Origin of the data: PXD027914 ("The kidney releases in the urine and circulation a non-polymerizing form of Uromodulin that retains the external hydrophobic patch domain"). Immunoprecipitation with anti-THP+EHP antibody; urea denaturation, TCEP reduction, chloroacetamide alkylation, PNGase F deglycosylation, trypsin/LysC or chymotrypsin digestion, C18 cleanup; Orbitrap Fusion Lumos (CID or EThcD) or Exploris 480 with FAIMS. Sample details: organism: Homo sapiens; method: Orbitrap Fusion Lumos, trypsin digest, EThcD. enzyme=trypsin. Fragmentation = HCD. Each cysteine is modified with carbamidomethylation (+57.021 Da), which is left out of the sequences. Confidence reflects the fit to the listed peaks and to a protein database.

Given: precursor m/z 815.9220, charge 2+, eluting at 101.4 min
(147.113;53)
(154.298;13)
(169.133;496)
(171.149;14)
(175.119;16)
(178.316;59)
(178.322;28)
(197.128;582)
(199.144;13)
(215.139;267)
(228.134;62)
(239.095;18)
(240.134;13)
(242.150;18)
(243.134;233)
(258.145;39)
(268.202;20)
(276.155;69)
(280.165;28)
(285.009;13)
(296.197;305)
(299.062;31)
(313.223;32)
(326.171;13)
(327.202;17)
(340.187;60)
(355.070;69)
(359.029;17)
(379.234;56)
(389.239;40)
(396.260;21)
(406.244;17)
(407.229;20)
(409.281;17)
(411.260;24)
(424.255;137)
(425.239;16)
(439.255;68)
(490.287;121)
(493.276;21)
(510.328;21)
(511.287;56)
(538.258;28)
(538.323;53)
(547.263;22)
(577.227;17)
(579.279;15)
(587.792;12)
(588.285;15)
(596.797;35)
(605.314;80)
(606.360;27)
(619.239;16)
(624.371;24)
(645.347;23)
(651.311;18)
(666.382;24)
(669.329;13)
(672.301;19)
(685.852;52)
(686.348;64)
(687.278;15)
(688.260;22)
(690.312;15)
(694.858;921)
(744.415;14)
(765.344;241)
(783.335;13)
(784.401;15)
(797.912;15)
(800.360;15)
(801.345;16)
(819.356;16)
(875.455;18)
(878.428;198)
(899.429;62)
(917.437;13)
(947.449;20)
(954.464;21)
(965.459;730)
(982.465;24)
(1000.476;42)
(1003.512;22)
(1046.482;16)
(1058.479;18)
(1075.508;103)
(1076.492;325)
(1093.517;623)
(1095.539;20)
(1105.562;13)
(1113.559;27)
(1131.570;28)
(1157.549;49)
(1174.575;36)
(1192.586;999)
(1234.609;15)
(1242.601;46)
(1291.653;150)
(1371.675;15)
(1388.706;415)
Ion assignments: y1 +K at 147.113, y2 +E at 276.155, y3 +L at 389.239, y4 +T at 490.287, y5 +D at 605.314, y6 +C at 765.344, y7 +L at 878.428, y8 +S at 965.459, y9 +Q at 1093.517, y9(2+) at 547.263, y10 +V at 1192.586, y10(2+) at 596.797, y11 +V at 1291.653, y12 +P at 1388.706, y12(2+) at 694.858, b2 +LE at 243.134, b3 +P at 340.187, b4 +V at 439.255, b5 +V at 538.323, b6 +Q at 666.382, b11 at 1242.601, y2-H2O at 258.145, y5-NH3 at 588.285, y8-H2O at 947.449, y9-H2O at 1075.508, y9-NH3 at 1076.492, y9-H2O(2+) at 538.258, y10-H2O at 1174.575, y10-H2O(2+) at 587.792, y12-NH3 at 1371.675, y12-H2O(2+) at 685.852, y12-NH3(2+) at 686.348, a2 at 215.139, a4 at 411.260, a5 at 510.328, internal PV-CO at 169.133, internal VV-CO at 171.149, internal PV at 197.128, internal VV at 199.144, internal VQ at 228.134, internal PVV at 296.197, internal EPV at 326.171, internal VVQ at 327.202, internal PVVQ at 424.255, internal EPVV at 425.239, internal PVVQS at 511.287, internal PVVQSL at 624.371
Proposed peptide: LEPVVQSLCDTLEK
Reliability: 0.99
Mods: only the fixed ones; Elemental formula: C70H119N17O25S; Monoisotopic mass: 1629.8284 Da; Precursor mass error: +0.7 ppm; Explained intensity: 87%; Bonds covered: 12 of 13; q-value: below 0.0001; Neutral mass: 1629.829 Da